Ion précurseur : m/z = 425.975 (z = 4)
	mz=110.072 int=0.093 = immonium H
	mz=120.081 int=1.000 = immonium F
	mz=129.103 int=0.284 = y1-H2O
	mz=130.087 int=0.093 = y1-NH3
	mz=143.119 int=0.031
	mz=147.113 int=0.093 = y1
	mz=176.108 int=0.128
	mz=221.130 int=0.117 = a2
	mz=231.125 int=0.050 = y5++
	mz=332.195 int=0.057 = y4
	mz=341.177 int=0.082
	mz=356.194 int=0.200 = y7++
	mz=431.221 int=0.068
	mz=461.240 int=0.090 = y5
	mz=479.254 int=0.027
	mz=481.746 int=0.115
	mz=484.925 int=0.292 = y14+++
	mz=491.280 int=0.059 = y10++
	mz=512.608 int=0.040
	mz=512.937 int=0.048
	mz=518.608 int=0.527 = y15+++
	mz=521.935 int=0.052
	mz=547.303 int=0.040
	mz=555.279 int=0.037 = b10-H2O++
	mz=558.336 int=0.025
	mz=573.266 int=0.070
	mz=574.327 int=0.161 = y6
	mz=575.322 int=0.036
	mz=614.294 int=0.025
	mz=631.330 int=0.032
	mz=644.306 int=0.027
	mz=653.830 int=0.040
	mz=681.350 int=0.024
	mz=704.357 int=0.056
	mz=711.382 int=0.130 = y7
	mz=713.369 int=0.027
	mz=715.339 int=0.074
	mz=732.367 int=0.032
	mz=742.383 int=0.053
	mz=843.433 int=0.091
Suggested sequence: FTAREDAAKHLEGGAK (prob. 99%)
Elemental formula: C73H117N23O24
Theoretical neutral mass: 1699.8642 Da
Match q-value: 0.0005
Source protein: Glyceraldehyde-3-phosphate dehydrogenase (SAMN02745219_00963, A0A1M6DLS5)
Observed mass: 1699.871 Da

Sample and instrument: Sampled organism(s): Desulfofundulus sp. TPOSR. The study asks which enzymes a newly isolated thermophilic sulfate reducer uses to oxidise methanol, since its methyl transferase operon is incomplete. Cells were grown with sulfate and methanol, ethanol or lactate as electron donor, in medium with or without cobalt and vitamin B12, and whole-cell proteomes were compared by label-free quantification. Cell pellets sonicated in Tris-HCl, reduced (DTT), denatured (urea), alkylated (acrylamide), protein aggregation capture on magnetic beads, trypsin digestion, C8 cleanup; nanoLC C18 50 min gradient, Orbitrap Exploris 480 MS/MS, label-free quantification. Conditions of this sample: strain: TPOSR (DSM 110707); genome: GCF_011393055.1; material: cells; treatment: methanol (20 mM) as electron donor; time: mid-exponential phase. The peptides result from digestion with trypsin. Fragmentation: HCD; instrument: Orbitrap Exploris 480.